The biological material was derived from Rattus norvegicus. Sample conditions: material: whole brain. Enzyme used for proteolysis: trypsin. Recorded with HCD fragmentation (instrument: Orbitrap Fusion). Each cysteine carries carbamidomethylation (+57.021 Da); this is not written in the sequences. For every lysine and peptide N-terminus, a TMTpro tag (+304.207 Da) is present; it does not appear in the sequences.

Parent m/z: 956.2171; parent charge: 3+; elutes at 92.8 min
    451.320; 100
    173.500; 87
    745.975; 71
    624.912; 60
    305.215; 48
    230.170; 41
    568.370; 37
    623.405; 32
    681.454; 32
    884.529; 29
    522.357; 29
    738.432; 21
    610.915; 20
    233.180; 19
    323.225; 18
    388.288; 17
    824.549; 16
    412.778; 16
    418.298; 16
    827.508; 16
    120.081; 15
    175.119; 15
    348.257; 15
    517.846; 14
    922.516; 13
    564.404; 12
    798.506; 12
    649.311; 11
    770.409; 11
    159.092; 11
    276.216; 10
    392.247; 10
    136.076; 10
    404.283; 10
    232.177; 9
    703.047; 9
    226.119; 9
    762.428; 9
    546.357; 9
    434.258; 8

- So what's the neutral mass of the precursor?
  From (m/z − 1.00728) × 3 we get 2865.629 Da.

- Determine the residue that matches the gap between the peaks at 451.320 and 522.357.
  The residue mass of alanine (A) is 71.037, which matches the gap of 71.037.

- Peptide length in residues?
  17 residues.

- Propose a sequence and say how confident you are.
  SKPLTLLEYNLTM[Oxidation]DTAK (almost certain)

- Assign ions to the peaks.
  136.076 (Imm-Y), 305.215 (intact tag), 392.247 (b1+), 412.778 (b2++), 451.320 (y1+), 517.846 (b4++), 522.357 (y2+), 568.370 (b5++), 623.405 (y3+), 624.912 (b6++), 681.454 (b7++), 738.432 (y4+), 745.975 (b8++), 824.549 (b2+), 827.508 (b9++), 884.529 (b10++), 922.516 (y6-CH4SO+)